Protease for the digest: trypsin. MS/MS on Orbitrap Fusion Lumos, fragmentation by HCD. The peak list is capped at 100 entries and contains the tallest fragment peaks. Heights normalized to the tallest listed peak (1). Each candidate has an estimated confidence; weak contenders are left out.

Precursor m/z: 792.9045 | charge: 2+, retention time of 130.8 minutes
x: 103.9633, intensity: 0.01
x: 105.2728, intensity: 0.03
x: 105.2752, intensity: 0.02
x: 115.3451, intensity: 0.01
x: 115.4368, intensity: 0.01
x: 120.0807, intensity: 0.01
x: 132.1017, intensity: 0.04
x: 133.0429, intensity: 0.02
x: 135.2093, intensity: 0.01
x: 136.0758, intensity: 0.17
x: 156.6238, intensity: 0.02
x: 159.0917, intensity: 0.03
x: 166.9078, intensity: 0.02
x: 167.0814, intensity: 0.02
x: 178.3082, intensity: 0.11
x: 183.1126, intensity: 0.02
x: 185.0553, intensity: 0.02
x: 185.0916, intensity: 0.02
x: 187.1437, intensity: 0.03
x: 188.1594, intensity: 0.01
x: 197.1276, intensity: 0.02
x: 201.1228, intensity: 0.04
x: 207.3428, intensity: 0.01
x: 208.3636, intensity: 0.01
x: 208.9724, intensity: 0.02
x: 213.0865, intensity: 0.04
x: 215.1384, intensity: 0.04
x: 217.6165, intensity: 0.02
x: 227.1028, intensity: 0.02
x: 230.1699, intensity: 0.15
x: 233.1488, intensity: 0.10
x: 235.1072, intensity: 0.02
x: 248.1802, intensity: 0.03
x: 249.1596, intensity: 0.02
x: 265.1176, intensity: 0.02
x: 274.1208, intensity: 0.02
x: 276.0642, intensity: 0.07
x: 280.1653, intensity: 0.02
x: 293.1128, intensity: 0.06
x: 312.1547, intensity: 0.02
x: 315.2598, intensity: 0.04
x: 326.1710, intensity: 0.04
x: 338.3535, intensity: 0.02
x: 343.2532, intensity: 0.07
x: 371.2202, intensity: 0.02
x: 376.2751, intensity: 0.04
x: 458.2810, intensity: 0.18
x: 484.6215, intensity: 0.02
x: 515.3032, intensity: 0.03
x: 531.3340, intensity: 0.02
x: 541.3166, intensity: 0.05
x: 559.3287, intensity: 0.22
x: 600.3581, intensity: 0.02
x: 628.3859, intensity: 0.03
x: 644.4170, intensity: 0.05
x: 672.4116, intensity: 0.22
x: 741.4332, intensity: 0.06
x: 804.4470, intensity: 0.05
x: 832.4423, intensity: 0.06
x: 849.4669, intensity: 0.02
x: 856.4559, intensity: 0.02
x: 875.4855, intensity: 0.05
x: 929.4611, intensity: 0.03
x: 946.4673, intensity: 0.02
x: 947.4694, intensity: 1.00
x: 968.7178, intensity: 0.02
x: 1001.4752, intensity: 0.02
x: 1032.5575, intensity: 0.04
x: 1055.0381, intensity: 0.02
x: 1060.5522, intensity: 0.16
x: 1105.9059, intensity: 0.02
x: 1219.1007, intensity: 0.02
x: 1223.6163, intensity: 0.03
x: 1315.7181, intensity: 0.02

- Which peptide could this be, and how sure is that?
  [TMT6plex]-LDTLC[Carbamidomethyl]DLYETL [firm, 99%]

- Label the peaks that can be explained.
  132.1017 → y1
133.0429 → C(cam) immonium
136.0758 → Y immonium
215.1384 → y2-H2O
230.1699 → intact tag
233.1488 → y2
265.1176 → internal YE-CO
274.1208 → internal LC[Carbamidomethyl]
276.0642 → internal C[Carbamidomethyl]D
293.1128 → internal YE
315.2598 → a1
343.2532 → b1
458.2810 → b2
531.3340 → a3
541.3166 → b3-H2O
559.3287 → b3
644.4170 → a4
672.4116 → b4
804.4470 → a5
832.4423 → b5
929.4611 → b6-H2O
947.4694 → b6
1032.5575 → a7
1060.5522 → b7
1223.6163 → b8

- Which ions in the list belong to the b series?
  b1, b2, b3, b4, b5, b6, b7 and b8.

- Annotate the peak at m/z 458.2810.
  m/z 458.2810 is b2: the first 2 residues (LD), charge 1+.